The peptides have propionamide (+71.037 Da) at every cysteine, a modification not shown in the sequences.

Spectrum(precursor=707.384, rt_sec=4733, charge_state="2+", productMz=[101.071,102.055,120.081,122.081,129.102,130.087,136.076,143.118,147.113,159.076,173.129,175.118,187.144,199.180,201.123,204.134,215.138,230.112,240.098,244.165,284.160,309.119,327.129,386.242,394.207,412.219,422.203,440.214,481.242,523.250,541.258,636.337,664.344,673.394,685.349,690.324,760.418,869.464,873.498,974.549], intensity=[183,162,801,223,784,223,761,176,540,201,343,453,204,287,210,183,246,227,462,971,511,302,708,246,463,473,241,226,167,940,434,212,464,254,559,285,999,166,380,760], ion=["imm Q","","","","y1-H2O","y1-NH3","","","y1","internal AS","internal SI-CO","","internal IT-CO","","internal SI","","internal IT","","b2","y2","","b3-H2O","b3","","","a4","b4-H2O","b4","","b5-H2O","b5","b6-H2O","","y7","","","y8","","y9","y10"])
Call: [Gln->pyro-Glu]-QQSITISGASTLPK
Estimated probability: 0.99
Also possible: none in contention
Modified residues: cyclisation to pyroglutamate on the N-terminus
Chemical formula: C61H104N16O22
Calculated monoisotopic mass: 1412.7511 Da
Intensity explained: 63%
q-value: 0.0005
Neutral mass: 1412.753 Da
Order not fixed by the main ion series: Q1-Q2, G8-L12

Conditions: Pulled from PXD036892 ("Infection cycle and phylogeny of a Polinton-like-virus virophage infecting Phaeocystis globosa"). Enzymatic digestion was performed using trypsin. Fragmentation used: HCD.